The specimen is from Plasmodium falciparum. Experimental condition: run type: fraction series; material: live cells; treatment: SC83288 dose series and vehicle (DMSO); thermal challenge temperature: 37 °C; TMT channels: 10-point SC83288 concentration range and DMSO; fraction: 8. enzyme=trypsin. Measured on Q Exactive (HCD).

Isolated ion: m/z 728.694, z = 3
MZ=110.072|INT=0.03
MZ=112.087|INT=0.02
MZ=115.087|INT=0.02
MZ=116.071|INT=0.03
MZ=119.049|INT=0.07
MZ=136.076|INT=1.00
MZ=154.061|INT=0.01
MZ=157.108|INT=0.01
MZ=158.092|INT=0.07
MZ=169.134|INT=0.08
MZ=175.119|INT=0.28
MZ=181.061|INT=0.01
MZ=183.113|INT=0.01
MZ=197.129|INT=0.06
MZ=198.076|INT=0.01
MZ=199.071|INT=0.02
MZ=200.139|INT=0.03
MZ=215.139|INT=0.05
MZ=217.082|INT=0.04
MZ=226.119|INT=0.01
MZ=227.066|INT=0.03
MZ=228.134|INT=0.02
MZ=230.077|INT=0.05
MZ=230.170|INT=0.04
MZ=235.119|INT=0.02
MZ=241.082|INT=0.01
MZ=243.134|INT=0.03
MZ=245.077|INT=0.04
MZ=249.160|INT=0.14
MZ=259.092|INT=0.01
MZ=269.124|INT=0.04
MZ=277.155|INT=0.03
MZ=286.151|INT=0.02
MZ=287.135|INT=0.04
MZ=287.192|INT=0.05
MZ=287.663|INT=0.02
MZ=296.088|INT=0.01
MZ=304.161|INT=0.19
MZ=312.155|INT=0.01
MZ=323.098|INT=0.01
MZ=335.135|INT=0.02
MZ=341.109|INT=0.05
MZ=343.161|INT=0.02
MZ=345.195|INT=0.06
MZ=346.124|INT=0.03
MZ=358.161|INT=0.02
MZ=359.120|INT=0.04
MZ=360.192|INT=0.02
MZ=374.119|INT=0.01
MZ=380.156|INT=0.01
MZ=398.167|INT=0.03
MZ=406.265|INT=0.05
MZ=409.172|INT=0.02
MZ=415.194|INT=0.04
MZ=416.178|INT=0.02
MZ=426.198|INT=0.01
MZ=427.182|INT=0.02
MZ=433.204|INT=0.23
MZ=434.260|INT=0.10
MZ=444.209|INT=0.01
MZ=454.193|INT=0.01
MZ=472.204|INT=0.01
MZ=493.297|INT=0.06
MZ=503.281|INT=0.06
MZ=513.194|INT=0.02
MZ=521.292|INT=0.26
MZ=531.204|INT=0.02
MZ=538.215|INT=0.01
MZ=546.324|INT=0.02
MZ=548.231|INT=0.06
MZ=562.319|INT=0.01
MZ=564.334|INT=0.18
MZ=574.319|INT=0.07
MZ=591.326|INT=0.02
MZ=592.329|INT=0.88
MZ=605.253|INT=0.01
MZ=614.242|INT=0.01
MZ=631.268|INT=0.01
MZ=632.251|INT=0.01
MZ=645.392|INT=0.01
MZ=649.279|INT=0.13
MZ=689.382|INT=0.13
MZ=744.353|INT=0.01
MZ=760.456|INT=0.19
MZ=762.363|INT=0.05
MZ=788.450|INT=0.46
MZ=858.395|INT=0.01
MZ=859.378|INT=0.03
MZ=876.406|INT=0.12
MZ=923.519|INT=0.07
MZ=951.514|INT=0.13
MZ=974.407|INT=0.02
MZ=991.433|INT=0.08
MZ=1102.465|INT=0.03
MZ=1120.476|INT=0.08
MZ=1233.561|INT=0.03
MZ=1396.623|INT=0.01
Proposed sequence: [+229.1629]-GFSAPVYIEDNLTDEER, very strong, 99%
Molecular formula: C93[13C]4H147N22[15N]O34
Calculated monoisotopic mass: 2183.0585 Da
Matched intensity: 91%
Bonds covered: 16 of 16
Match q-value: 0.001
Assignments: immonium Y (136.076) | b4+ (592.329) | b6+ (788.450) | y1+ (175.119) | b3+ (521.292) | y3+ (433.204) | y2+ (304.161) | a6+ (760.456) | a4+ (564.334) | YI-CO internal (249.160) | b5+ (689.382) | b7+ (951.514) | y5+ (649.279) | y7+ (876.406) | b2+ (434.260) | PV-CO internal (169.134) | y8+ (991.433) | y9+ (1120.476) | b4-H2O+ (574.319) | y1-NH3+ (158.092) | a7+ (923.519) | b3-H2O+ (503.281) | PV internal (197.129) | y4+ (548.231) | a3+ (493.297) | DN internal (230.077) | y6+ (762.363) | b1+ (287.192) | EDN-H2O internal (341.109) | a2+ (406.265) | LT internal (215.139) | whole tag (230.170) | TD internal (217.082) | ED internal (245.077) | y3-H2O+ (415.194) | EDN internal (359.120) | y2-NH3+ (287.135) | YI internal (277.155) | ED-H2O internal (227.066) | IE internal (243.134) | y7-NH3+ (859.378) | y9-H2O+ (1102.465) | y10+ (1233.561) | NL-CO internal (200.139) | TDE internal (346.124) | immonium R-NH3 (112.087) | NL internal (228.134) | PVY internal (360.192) | TD-H2O internal (199.071) | y8-NH3+ (974.407) | y2-H2O+ (286.151) | DNL internal (343.161) | IED internal (358.161) | y4-NH3+ (531.204) | y3-NH3+ (416.178) | IEDN internal (472.204) | EE internal (259.092) | EE-H2O internal (241.082) | y11+ (1396.623) | y5-NH3+ (632.251) | DNLT internal (444.209) | DEE internal (374.119) | y5-H2O+ (631.268) | y7-H2O+ (858.395) | y6-H2O+ (744.353) | y1-H2O+ (157.108)